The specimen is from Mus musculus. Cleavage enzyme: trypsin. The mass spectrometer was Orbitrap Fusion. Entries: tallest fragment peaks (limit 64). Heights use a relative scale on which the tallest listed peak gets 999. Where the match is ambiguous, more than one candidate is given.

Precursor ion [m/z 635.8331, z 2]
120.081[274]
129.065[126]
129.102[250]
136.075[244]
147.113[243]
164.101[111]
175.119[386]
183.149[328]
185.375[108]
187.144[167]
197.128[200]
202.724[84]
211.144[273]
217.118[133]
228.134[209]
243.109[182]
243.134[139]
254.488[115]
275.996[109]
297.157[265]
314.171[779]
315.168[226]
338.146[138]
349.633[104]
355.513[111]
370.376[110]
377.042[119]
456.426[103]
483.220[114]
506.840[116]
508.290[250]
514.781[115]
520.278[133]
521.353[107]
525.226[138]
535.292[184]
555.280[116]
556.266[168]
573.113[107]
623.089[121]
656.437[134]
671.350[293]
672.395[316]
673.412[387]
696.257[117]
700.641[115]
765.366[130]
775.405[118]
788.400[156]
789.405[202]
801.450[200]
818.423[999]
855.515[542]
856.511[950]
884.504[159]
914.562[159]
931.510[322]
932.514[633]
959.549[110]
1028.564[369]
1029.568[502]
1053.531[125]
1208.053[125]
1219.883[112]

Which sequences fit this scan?
AGNPIFYYVAR (0.99)

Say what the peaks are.
175.119,y1
508.290,y4
671.350,y5
818.423,y6
931.510,y7
1028.564,y8
514.781,y8(2+)
129.065,b2
243.109,b3
120.081,immonium F
136.075,immonium Y

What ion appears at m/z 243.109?
m/z 243.109 represents b3, namely the first 3 residues (AGN), charge 1+.

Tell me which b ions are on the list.
b2 and b3.

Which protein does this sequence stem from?
Neurofibromin (Nf1, Q04690), residues 1603 to 1613.